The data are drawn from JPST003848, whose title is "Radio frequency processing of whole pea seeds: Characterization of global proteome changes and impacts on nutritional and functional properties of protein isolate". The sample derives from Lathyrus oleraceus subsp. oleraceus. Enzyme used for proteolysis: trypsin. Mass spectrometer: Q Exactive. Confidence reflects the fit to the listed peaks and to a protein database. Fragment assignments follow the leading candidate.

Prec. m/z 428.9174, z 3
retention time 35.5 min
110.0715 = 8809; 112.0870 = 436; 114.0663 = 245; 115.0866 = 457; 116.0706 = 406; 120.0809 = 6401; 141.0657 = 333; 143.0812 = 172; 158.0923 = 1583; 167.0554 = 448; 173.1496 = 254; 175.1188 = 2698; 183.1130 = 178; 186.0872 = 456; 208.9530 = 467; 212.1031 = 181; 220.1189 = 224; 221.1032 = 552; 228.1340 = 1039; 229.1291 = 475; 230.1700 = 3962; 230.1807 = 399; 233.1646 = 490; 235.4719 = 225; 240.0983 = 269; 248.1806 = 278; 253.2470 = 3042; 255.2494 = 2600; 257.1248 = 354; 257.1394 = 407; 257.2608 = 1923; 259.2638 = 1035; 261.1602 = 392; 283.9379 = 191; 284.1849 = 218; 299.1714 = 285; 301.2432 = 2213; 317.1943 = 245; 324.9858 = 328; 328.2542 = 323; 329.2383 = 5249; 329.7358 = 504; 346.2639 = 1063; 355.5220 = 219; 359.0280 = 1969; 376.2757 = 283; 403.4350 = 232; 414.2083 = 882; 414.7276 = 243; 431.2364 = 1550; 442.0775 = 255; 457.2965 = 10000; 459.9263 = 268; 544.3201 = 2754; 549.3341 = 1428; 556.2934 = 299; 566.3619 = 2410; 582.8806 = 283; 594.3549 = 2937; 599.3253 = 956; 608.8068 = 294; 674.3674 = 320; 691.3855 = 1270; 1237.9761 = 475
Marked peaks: 175.12 is y1, 317.19 is y3, 431.24 is y4, 544.32 is y5, 691.39 is y6, 414.73 is y7++, 329.24 is b1, 457.30 is b2, 594.35 is b3, 158.09 is y1-NH3, 229.13 is y2-NH3, 414.21 is y4-NH3, 674.37 is y6-NH3, 301.24 is a1, 566.36 is a3, 115.09 is internal-AA-CO, 143.08 is internal-AA, 186.09 is internal-NA, 228.13 is internal-LN, 233.16 is internal-FL-CO, 257.12 is internal-NAA, 261.16 is internal-FL, 299.17 is internal-LNA, 110.07 is immonium H, 112.09 is immonium R-NH3, 120.08 is immonium F, 230.17 is cleaved tag
Proposed peptides:
1) (tmt)-VQHFLNAAR (99%)
Modifications: a TMT 6/10/11-plex tag on the N-terminus; Formula: C55[13C]4H94N17[15N]O14; Bonds covered: 7 of 8; Protein: Serine/threonine-protein kinase BSK1-like TPR repeats domain-containing protein (KIW84_030318, A0A9D5AYR8); Precursor neutral mass: 1283.730 Da